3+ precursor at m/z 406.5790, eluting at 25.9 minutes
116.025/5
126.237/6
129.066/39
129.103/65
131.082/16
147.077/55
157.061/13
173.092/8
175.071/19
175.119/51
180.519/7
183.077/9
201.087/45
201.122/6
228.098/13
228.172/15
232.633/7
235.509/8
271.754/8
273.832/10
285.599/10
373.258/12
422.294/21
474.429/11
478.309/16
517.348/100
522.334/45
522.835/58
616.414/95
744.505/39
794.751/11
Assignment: SSAEVKVTIKR
Confidence: 0.99
Other contenders: none in contention
Modified residues: none
Elemental formula: C52H96N16O17
Theoretical neutral mass: 1216.7139 Da
Precursor error: +1.0 ppm
Share of listed intensity explained: 72%
Backbone bonds with an ion: 6 of 10
Organism: Homo sapiens
Residues whose order the peaks leave open: A3-E4, T8-K10
Assignments: y1 at 175.119, y4 at 517.348, y5 at 616.414, y6 at 744.505, y7++ at 422.294, y9++ at 522.334, b2 at 175.071, b2-H2O at 157.061, b3-H2O at 228.098, a2 at 147.077, int AE-CO at 173.092, int AE-H2O at 183.077, int AE at 201.087, int VT at 201.122, int VK at 228.172, y9++ 13C at 522.835

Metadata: The sample material stems from Homo sapiens. The protease used was trypsin. Fragmentation type: HCD.